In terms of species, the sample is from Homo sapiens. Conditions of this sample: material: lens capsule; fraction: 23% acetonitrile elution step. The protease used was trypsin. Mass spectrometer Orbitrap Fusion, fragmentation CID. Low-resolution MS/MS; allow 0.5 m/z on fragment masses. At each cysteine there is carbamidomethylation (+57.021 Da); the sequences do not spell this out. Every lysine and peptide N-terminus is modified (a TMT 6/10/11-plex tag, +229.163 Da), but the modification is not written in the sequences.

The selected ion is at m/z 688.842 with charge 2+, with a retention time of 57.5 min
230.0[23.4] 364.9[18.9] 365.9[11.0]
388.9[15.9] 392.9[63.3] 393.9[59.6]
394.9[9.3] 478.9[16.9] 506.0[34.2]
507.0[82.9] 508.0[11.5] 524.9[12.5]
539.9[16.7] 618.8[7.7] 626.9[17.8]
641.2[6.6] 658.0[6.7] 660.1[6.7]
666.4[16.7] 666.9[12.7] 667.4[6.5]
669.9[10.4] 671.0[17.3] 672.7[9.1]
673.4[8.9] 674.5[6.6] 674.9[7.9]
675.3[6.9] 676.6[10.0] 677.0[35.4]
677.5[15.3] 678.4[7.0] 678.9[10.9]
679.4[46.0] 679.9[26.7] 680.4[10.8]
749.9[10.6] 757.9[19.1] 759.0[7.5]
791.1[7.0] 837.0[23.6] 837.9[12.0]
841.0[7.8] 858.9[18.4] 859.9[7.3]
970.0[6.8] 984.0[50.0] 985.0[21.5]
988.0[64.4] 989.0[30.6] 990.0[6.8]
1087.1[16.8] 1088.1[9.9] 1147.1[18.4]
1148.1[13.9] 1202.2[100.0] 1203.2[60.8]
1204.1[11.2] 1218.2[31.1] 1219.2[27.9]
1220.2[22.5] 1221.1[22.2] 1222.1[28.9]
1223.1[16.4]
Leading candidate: YFSMTEVDR
Confidence: confident, 98%
Lower-ranked matches: none found
Matched intensity: 48% | Bond coverage: 8 of 8 | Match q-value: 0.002 | From protein: Arginase-1 (ARG1, P05089) | Protein's organism: Homo sapiens | Measured neutral mass: 1375.669 Da | Stretches of unproven order: none
Identified fragments:
m/z 364.9: a1
m/z 388.9: y3
m/z 392.9: b1
m/z 539.9: b2
m/z 618.8: y5
m/z 626.9: b3
m/z 679.4: prec-H2O 2+
m/z 749.9: y6
m/z 757.9: b4
m/z 759.0: b4 isotope
m/z 837.0: y7
m/z 837.9: y7 isotope
m/z 841.0: b5-H2O
m/z 858.9: b5
m/z 859.9: b5 isotope
m/z 970.0: b6-H2O
m/z 984.0: y8
m/z 985.0: y8 isotope
m/z 988.0: b6
m/z 989.0: b6 isotope
m/z 1087.1: b7
m/z 1088.1: b7 isotope
m/z 1202.2: b8
m/z 1203.2: b8 isotope